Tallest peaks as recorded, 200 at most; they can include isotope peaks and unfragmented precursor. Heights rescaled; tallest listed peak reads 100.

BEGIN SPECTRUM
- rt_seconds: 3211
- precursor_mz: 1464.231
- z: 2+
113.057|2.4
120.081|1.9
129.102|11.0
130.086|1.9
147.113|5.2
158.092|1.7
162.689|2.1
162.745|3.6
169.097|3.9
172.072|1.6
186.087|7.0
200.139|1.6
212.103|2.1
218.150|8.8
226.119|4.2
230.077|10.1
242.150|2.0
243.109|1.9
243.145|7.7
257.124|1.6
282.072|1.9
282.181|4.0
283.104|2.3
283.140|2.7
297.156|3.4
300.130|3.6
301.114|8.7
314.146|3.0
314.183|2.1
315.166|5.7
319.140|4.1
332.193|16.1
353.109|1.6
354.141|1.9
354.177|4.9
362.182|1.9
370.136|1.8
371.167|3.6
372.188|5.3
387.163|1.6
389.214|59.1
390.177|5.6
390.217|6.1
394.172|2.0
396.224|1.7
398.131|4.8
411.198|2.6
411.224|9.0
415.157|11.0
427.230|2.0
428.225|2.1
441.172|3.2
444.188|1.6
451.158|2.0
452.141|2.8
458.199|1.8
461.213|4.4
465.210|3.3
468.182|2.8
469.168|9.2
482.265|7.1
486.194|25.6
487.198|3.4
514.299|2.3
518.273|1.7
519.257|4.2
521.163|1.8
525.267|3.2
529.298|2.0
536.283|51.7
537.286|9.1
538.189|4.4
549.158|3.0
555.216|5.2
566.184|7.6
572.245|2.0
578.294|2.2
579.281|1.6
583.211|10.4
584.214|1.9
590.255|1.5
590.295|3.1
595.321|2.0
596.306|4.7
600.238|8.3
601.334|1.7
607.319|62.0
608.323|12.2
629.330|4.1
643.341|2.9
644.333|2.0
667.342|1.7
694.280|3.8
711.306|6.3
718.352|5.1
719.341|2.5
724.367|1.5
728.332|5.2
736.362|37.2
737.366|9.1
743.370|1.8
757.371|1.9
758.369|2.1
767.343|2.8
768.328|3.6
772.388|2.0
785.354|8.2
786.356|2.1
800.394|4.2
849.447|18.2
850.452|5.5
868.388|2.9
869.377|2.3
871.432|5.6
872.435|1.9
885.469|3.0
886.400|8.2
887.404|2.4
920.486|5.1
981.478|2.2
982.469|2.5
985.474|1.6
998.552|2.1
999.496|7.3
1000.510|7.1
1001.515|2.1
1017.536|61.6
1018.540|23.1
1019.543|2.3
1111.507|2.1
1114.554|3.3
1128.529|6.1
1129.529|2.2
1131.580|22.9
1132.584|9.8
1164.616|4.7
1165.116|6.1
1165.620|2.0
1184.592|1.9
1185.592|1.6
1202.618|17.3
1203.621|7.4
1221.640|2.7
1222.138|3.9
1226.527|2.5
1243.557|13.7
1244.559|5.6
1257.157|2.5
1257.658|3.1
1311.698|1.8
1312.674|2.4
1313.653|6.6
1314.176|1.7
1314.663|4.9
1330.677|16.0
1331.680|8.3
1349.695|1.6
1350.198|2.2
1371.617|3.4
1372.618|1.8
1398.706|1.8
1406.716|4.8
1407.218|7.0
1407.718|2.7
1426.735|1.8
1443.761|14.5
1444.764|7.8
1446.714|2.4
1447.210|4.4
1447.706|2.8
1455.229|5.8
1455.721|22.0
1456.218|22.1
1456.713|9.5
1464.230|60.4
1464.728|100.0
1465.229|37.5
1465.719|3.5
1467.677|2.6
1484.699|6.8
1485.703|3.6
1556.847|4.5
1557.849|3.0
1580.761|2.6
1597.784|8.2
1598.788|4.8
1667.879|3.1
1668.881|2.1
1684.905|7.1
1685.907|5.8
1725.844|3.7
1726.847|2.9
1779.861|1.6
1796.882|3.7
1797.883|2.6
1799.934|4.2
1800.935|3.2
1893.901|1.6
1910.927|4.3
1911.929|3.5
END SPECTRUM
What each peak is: {"1464.728": "precursor²⁺ 13C", "607.319": "y(6)", "1017.536": "y(10)", "1464.230": "precursor²⁺", "389.214": "y(4)", "536.283": "y(5)", "1465.229": "precursor²⁺ 13C2", "736.362": "y(7)", "486.194": "b(5)", "1018.540": "y(10) 13C", "1131.580": "y(11)", "1456.218": "precursor-NH3²⁺ 13C", "1455.721": "precursor-NH3²⁺", "849.447": "y(8)", "1202.618": "y(12)", "332.193": "y(3)", "1330.677": "y(13)", "1443.761": "y(14)", "1243.557": "b(12)", "608.323": "y(6) 13C", "129.102": "y(1)-H2O", "415.157": "b(4)", "583.211": "b(6)-NH3", "230.077": "b(2)", "1132.584": "y(11) 13C", "1456.713": "a(14)", "469.168": "b(5)-NH3", "737.366": "y(7) 13C", "537.286": "y(5) 13C", "411.224": "int(PALE)", "218.150": "y(2)", "301.114": "b(3)", "1331.680": "y(13) 13C", "600.238": "b(6)", "886.400": "b(9)", "1597.784": "b(15)", "785.354": "b(8)", "1444.764": "y(14) 13C", "243.145": "int(NK)", "1203.621": "y(12) 13C", "1684.905": "y(16)", "1407.218": "y(27)²⁺ 13C", "186.087": "int(NA)", "1484.699": "b(14)", "1313.653": "y(13)-NH3", "711.306": "b(7)-NH3", "390.217": "y(4) 13C", "1128.529": "b(11)", "1165.116": "y(22)²⁺ 13C", "1685.907": "y(16) 13C", "1455.229": "precursor-H2O²⁺", "315.166": "y(3)-NH3", "1244.559": "b(12) 13C", "390.177": "int(AFGN)", "850.452": "y(8) 13C", "372.188": "y(4)-NH3", "728.332": "b(7)", "147.113": "y(1)", "920.486": "y(9)", "718.352": "y(7)-H2O", "354.177": "int(ANPA)", "1314.663": "y(13)-NH3 13C", "1406.716": "y(27)²⁺", "398.131": "b(4)-NH3", "1598.788": "b(15) 13C", "1164.616": "y(22)²⁺", "1556.847": "y(15)", "1910.927": "b(18)", "1799.934": "y(17)", "519.257": "y(5)-NH3", "319.140": "int(FGN)", "629.330": "int(PALEAF)", "282.181": "int(PAL)", "169.097": "int(PA)", "1222.138": "y(23)²⁺ 13C", "1796.882": "b(17)", "1725.844": "b(16)", "371.167": "int(NANA)", "1485.703": "b(14) 13C", "300.130": "int(NAN)", "768.328": "b(8)-NH3", "1911.929": "b(18) 13C", "1465.719": "precursor²⁺ 13C3", "1371.617": "b(13)", "487.198": "b(5) 13C", "1114.554": "y(11)-NH3", "1800.935": "y(17) 13C", "1667.879": "y(16)-NH3", "590.295": "y(6)-NH3", "1257.658": "y(24)²⁺ 13C", "1557.849": "y(15) 13C", "314.146": "int(QAN)", "1726.847": "b(16) 13C", "868.388": "b(9)-H2O", "468.182": "b(5)-H2O", "767.343": "b(8)-H2O", "1407.718": "y(27)²⁺ 13C2", "1221.640": "y(23)²⁺", "283.140": "int(ANP)", "1467.677": "b(14)-NH3", "1797.883": "b(17) 13C", "1580.761": "b(15)-NH3", "411.198": "int(QANP)", "1226.527": "b(12)-NH3", "719.341": "y(7)-NH3", "1257.157": "y(24)²⁺", "982.469": "b(10)-NH3", "887.404": "b(9) 13C", "1312.674": "y(13)-H2O", "869.377": "b(9)-NH3", "1019.543": "y(10) 13C2", "283.104": "b(3)-H2O", "1129.529": "b(11) 13C", "981.478": "b(10)-H2O", "1350.198": "y(26)²⁺ 13C", "314.183": "y(3)-H2O", "428.225": "int(NANK)", "212.103": "int(NP)", "786.356": "b(8) 13C", "1111.507": "b(11)-NH3", "1668.881": "y(16)-NH3 13C", "572.245": "a(6)", "427.230": "int(IQAN)", "242.150": "int(QI)", "1165.620": "y(22)²⁺ 13C2", "584.214": "b(6)-NH3 13C", "130.086": "y(1)-NH3", "120.081": "immonium F", "243.109": "int(GNA)", "458.199": "a(5)", "1372.618": "b(13) 13C", "1426.735": "y(14)-NH3", "1314.176": "y(25)²⁺", "396.224": "int(NPAL)", "158.092": "int(NA-CO)", "387.163": "a(4)", "1893.901": "b(18)-NH3", "1349.695": "y(26)²⁺", "200.139": "y(2)-H2O", "172.072": "int(GN)", "1779.861": "b(17)-NH3", "257.124": "int(ANA)"}
First choice: DNANANKGTLEDQIIQANPALEAFGNAK (99%)
Chemical formula: C124H199N37O45
Calculated monoisotopic mass: 2926.4421 Da
Bond coverage: 26 of 27
From protein: Myosin-6 (MYH6, P13533)
Location: 208-235
Precursor neutral mass: 2926.447 Da
Residues whose order the peaks leave open: L10-E11

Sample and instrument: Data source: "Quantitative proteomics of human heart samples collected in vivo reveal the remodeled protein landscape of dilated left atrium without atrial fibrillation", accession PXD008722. The sample is from Homo sapiens. Experimental condition: material: right atrium biopsy; clinical group: mitral valve regurgitation; fraction: 7. Proteins were cut into peptides with trypsin. Instrument: Q Exactive; fragmentation: HCD.